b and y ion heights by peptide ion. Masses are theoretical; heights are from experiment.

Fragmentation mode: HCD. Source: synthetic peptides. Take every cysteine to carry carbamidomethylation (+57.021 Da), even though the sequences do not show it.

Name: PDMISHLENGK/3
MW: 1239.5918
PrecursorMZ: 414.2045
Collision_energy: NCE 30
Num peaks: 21
147.113 26 y(1)+
204.134 33 y(2)+
213.087 59 b(2)+
318.177 33 y(3)+
341.155 22 b(6)++
344.127 31 b(3)+
349.185 34 y(6)++
392.701 48 y(7)++
397.697 3 b(7)++
447.220 45 y(4)+
449.243 38 y(8)++
457.212 4 b(4)+
462.218 8 b(8)++
514.763 28 y(9)++
544.244 8 b(5)+
560.304 80 y(5)+
572.277 64 y(10)++
681.302 12 b(6)+
697.363 39 y(6)+
784.395 100 y(7)+
897.479 32 y(8)+

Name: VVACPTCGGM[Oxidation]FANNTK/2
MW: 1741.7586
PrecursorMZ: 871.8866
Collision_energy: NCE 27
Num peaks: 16
147.113 7 y(1)+
199.144 27 b(2)+
248.160 5 y(2)+
270.181 27 b(3)+
430.212 18 b(4)+
476.246 10 y(4)+
657.284 84 y(12)++
737.300 50 y(13)++
772.818 15 y(14)++
898.409 6 y(8)+
955.430 16 y(9)+
1115.461 16 y(10)+
1216.509 10 y(11)+
1313.561 100 y(12)+
1473.592 12 y(13)+
1544.629 7 y(14)+

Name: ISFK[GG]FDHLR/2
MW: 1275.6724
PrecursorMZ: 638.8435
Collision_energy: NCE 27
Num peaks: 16
175.119 14 y(1)+
201.123 12 b(2)+
288.203 10 y(2)+
425.262 28 y(3)+
465.251 22 y(6)++
538.785 79 y(7)++
540.289 25 y(4)+
582.301 100 y(8)++
590.330 11 b(4)+
687.357 44 y(5)+
852.425 6 b(6)+
929.495 25 y(6)+
989.484 5 b(7)+
1076.564 27 y(7)+
1102.568 11 b(8)+
1163.596 20 y(8)+

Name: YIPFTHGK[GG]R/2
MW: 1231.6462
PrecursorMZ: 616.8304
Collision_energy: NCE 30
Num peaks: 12
175.119 3 y(1)+
277.155 5 b(2)+
306.172 2 y(4)++
356.696 6 y(5)++
430.230 6 y(6)++
474.278 8 y(3)+
478.757 100 y(7)++
535.299 4 y(8)++
611.337 11 y(4)+
712.385 16 y(5)+
859.453 8 y(6)+
956.506 46 y(7)+

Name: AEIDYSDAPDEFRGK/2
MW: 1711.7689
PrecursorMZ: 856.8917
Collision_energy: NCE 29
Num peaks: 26
201.087 57 b(2)+
204.134 3 y(2)+
314.171 10 b(3)+
360.235 4 y(3)+
429.198 31 b(4)+
460.235 3 y(8)++
507.304 14 y(4)+
561.265 5 y(10)++
592.261 12 b(5)+
636.346 21 y(5)+
642.796 28 y(11)++
679.293 4 b(6)+
700.310 23 y(12)++
751.373 4 y(6)+
756.852 37 y(13)++
794.320 9 b(7)+
821.373 5 y(14)++
848.426 100 y(7)+
865.357 6 b(8)+
919.463 66 y(8)+
1034.490 35 y(9)+
1121.522 71 y(10)+
1284.585 27 y(11)+
1399.612 30 y(12)+
1509.649 2 b(13)+
1512.697 7 y(13)+

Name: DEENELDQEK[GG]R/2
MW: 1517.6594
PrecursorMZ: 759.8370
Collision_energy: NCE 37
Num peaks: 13
175.119 32 y(1)+
245.077 71 b(2)+
374.119 16 b(3)+
417.257 41 y(2)+
488.162 8 b(4)+
546.299 21 y(3)+
617.205 17 b(5)+
674.358 74 y(4)+
789.385 100 y(5)+
902.469 82 y(6)+
1031.512 38 y(7)+
1145.555 35 y(8)+
1274.597 12 y(9)+

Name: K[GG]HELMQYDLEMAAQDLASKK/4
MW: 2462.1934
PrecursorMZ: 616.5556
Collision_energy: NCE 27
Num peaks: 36
147.113 4 y(1)+
255.127 2 b(3)++
311.669 4 b(4)++
362.240 3 y(3)+
377.189 17 b(5)++
380.204 4 b(2)+
430.745 4 y(8)++
433.277 5 y(4)+
441.219 33 b(6)++
466.264 5 y(9)++
509.247 7 b(3)+
522.750 10 b(7)++
528.264 10 y(14)+++
531.784 20 y(10)++
546.361 7 y(5)+
580.264 14 b(8)++
596.306 38 y(11)++
614.631 4 y(16)+++
622.331 23 b(4)+
636.806 5 b(9)++
652.848 40 y(12)++
661.388 8 y(6)+
701.327 12 b(10)++
710.361 76 y(13)++
741.026 7 y(19)+++
753.371 30 b(5)+
789.446 11 y(7)+
791.893 100 y(14)++
855.922 33 y(15)++
860.484 22 y(8)+
881.430 24 b(6)+
921.442 6 y(16)++
931.521 17 y(9)+
1062.561 10 y(10)+
1159.520 4 b(8)+
1191.604 4 y(11)+

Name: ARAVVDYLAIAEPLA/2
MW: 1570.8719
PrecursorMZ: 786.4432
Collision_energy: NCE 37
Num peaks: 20
203.139 35 y(2)+
228.146 3 b(2)+
299.183 2 b(3)+
300.192 100 y(3)+
388.208 9 b(7)++
398.251 3 b(4)+
429.234 2 y(4)+
444.751 14 b(8)++
480.269 10 b(9)++
497.319 4 b(5)+
612.346 54 b(6)+
613.356 9 y(6)+
775.410 25 b(7)+
888.494 15 b(8)+
959.531 55 b(9)+
960.540 16 y(9)+
1072.615 12 b(10)+
1143.652 12 b(11)+
1272.695 36 b(12)+
1273.704 15 y(12)+